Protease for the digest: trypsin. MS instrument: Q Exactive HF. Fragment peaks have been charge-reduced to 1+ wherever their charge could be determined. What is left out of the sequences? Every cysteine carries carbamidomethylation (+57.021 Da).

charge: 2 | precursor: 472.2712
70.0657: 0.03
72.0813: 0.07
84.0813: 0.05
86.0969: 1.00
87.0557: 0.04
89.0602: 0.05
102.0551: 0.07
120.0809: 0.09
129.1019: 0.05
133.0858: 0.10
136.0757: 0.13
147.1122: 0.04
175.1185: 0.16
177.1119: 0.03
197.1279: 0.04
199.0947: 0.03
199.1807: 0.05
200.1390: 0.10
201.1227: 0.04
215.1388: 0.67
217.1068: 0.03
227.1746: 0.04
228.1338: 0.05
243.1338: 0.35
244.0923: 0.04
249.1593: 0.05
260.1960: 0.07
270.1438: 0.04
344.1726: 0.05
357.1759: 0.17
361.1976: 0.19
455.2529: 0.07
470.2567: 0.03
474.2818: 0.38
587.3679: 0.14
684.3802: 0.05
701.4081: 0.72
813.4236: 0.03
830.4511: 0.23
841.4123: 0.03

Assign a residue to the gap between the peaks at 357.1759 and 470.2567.
Gap 113.0808: leucine or isoleucine (L/I), residue mass 113.0841.

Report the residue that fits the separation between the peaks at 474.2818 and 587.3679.
gap=113.0861; residue=leucine or isoleucine (L/I); residue mass=113.0841

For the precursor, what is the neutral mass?
The expression (m/z − 1.00728) × 2 evaluates to 942.528 Da.

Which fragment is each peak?
175.1185 (y1 +R); 361.1976 (y2 +W); 474.2818 (y3 +I); 587.3679 (y4 +I); 701.4081 (y5 +N); 830.4511 (y6 +E); 243.1338 (b2 +LE); 357.1759 (b3 +N); 470.2567 (b4 +I); 344.1726 (y2-NH3); 684.3802 (y5-NH3); 813.4236 (y6-NH3); 215.1388 (a2); 199.1807 (int(II-CO)); 200.1390 (int(NI-CO)); 227.1746 (int(II)); 228.1338 (int(NI)); 244.0923 (int(EN)); 86.0969 (L/I immonium); 87.0557 (N immonium); 102.0551 (E immonium)

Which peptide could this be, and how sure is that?
1. LENIIWR, near certain, 99%